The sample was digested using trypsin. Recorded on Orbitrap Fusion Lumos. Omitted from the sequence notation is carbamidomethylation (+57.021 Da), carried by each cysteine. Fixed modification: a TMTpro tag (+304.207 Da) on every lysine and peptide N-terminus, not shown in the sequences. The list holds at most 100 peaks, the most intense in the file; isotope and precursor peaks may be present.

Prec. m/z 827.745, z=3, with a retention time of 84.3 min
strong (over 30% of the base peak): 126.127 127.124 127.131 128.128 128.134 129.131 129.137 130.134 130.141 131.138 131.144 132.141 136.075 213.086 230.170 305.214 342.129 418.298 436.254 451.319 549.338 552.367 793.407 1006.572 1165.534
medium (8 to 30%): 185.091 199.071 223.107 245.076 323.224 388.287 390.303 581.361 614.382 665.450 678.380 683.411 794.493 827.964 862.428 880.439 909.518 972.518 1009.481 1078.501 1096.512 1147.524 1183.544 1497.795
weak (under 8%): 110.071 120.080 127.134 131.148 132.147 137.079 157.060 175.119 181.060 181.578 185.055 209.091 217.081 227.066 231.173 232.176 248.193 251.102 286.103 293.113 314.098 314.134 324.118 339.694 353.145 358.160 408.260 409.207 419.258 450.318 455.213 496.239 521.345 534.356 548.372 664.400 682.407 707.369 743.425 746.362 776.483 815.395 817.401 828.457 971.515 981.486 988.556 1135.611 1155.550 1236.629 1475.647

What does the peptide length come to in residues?
Length: 16 residues.

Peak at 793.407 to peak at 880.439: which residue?
Measured gap 87.032 versus residue mass 87.032: a match to serine (S).

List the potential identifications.
MLEDSESSYEPDELTK
How sure: almost certain, 99%

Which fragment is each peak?
m/z 126.127: reporter ion
m/z 127.124: reporter ion
m/z 127.131: reporter ion
m/z 127.134: reporter ion
m/z 128.128: reporter ion
m/z 128.134: reporter ion
m/z 129.131: reporter ion
m/z 129.137: reporter ion
m/z 130.134: reporter ion
m/z 130.141: reporter ion
m/z 131.138: reporter ion
m/z 131.144: reporter ion
m/z 131.148: reporter ion
m/z 132.141: reporter ion
m/z 132.147: reporter ion
m/z 136.075: imm Y
m/z 137.079: imm Y+i
m/z 185.091: int PD-CO
m/z 199.071: int SE-H2O
m/z 213.086: int PD
m/z 217.081: int SE
m/z 223.107: int SY-CO
m/z 227.066: int ED-H2O
m/z 245.076: int ED
m/z 251.102: int SY
m/z 293.113: int YE
m/z 305.214: whole tag
m/z 324.118: int EPD-H2O
m/z 342.129: int EPD
m/z 358.160: int LED
m/z 408.260: a1
m/z 436.254: b1
m/z 451.319: y1
m/z 455.213: int PDEL
m/z 521.345: a2
m/z 534.356: y2-H2O
m/z 549.338: b2
m/z 552.367: y2
m/z 665.450: y3
m/z 678.380: b3
m/z 776.483: y4-H2O
m/z 793.407: b4
m/z 794.493: y4
m/z 862.428: b5-H2O
m/z 880.439: b5
m/z 909.518: y5
m/z 981.486: a6
m/z 988.556: y6-H2O
m/z 1006.572: y6
m/z 1009.481: b6
m/z 1078.501: b7-H2O
m/z 1096.512: b7
m/z 1135.611: y7
m/z 1155.550: a8
m/z 1165.534: b8-H2O
m/z 1183.544: b8
m/z 1475.647: b10

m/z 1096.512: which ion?
m/z 1096.512: b7, the first 7 residues (MLEDSES), charge 1+.

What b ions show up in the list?
b1, b2, b3, b4, b5, b6, b7, b8 and b10.